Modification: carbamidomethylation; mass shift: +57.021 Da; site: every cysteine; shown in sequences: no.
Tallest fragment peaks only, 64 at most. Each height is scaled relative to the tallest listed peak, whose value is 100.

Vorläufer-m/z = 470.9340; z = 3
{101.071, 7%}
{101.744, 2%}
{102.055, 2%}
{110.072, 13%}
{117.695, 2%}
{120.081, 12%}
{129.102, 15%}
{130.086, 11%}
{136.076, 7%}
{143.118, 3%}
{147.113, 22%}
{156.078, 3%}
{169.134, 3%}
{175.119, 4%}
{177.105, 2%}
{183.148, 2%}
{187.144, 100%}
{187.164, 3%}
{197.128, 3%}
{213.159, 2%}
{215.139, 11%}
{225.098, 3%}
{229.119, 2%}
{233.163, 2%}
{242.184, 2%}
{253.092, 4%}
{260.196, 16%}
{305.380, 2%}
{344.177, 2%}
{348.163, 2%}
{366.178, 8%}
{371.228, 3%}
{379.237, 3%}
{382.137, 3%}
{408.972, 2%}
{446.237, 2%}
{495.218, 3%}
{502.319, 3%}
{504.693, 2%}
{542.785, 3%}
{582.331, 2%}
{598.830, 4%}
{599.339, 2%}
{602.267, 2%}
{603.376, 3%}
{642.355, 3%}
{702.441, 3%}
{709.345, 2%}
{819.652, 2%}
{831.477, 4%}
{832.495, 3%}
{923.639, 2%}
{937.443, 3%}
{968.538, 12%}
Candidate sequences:
* TLIDHEVTIELK	0.99
Calculated monoisotopic mass: 1409.7766 Da; Precursor mass error: +2.5 ppm; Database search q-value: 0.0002; Protein: LSM complex subunit LSm2 (BJF96_g2137, A0A2J8FDN4); Measured neutral mass: 1409.780 Da; Order not shown by the fragments: T1-L2, I3-D4, I9-E10
Peaks accounted for:
{101.071, 7%} (?)
{101.744, 2%} (?)
{102.055, 2%} (Imm-E)
{110.072, 13%} (Imm-H)
{117.695, 2%} (?)
{120.081, 12%} (?)
{129.102, 15%} (y1-H2O)
{130.086, 11%} (y1-NH3)
{136.076, 7%} (?)
{143.118, 3%} (?)
{147.113, 22%} (y1)
{156.078, 3%} (?)
{169.134, 3%} (?)
{175.119, 4%} (?)
{177.105, 2%} (?)
{183.148, 2%} (?)
{187.144, 100%} (a2)
{187.164, 3%} (?)
{197.128, 3%} (b2-H2O)
{213.159, 2%} (?)
{215.139, 11%} (b2)
{225.098, 3%} (internal DH-CO)
{229.119, 2%} (internal ID)
{233.163, 2%} (?)
{242.184, 2%} (y2-H2O)
{253.092, 4%} (internal DH)
{260.196, 16%} (y2)
{305.380, 2%} (?)
{344.177, 2%} (?)
{348.163, 2%} (?)
{366.178, 8%} (internal IDH)
{371.228, 3%} (y3-H2O)
{379.237, 3%} (?)
{382.137, 3%} (internal DHE)
{408.972, 2%} (?)
{446.237, 2%} (b8-H2O 2+)
{495.218, 3%} (internal IDHE)
{502.319, 3%} (y4)
{504.693, 2%} (?)
{542.785, 3%} (?)
{582.331, 2%} (?)
{598.830, 4%} (y10 2+)
{599.339, 2%} (?)
{602.267, 2%} (?)
{603.376, 3%} (y5)
{642.355, 3%} (?)
{702.441, 3%} (y6)
{709.345, 2%} (b6)
{819.652, 2%} (?)
{831.477, 4%} (y7)
{832.495, 3%} (?)
{923.639, 2%} (?)
{937.443, 3%} (?)
{968.538, 12%} (y8)

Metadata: Taxonomy: Verticillium dahliae JR2. Sample details: strain: JR2; material: mycelium; medium: simulated xylem medium; time: 2 days; extract: GFP pull-down eluate. Protein cleavage by trypsin. The instrument used was Q Exactive HF. These are deconvoluted peaks, so an ion of higher charge, the precursor included, can appear at its 1+ m/z.